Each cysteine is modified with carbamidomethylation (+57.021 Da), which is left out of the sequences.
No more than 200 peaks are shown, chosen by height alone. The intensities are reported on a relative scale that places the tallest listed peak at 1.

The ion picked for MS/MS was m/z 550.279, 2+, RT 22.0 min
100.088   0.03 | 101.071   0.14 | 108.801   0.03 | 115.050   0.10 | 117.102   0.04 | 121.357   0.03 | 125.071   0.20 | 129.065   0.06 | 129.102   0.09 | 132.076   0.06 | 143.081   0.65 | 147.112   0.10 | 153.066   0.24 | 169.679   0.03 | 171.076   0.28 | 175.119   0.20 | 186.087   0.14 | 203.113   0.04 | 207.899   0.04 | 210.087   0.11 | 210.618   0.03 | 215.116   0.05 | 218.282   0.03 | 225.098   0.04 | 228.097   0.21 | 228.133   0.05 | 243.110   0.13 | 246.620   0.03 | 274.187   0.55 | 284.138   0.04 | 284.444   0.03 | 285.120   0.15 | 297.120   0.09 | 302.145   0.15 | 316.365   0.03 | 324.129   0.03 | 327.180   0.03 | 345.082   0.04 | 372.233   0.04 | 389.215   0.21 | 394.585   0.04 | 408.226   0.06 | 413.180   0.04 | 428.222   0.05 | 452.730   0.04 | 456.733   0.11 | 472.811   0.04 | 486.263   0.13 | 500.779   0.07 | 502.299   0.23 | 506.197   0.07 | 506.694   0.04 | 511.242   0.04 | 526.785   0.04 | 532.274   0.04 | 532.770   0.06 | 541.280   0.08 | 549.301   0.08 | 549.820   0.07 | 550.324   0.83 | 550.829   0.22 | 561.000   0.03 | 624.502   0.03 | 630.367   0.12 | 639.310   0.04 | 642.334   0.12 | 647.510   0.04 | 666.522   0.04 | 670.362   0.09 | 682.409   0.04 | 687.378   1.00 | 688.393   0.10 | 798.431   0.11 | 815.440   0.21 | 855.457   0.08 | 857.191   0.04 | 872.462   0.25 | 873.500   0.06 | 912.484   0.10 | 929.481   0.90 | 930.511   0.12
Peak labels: y1 175.12, y2 274.19, y3 389.22, y4 502.30, y5 630.37, y6 687.38, y7 815.44, y7++ 408.23, y8 872.46, y9 929.48, b2 171.08, b3 228.10, b4 285.12, b5 413.18, y6-NH3 670.36, y8-NH3++ 428.22, y9-NH3++ 456.73, b2-H2O 153.07, b3-H2O 210.09, a2 143.08, parent-H2O++ 541.28, internal GG 115.05, internal AG 129.07, internal GQ 186.09, internal GGQ 243.11, immonium Q 101.07
Peptide call: (ac)-GAGGQGQLDVR
Conf.: 99%
PTMs: acetylation on the N-terminus | Chemical formula: C44H74N16O17 | Theoretical neutral mass: 1098.5418 Da | Explained intensity: 60% | Backbone bonds with an ion: 9 of 10 | Protein: Filamin-C (FLNC, Q14315) | Order taken from the database: G1-A2

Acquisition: In terms of species, the sample is from Homo sapiens. Protein digestion was performed with trypsin. MS/MS fragmentation: HCD.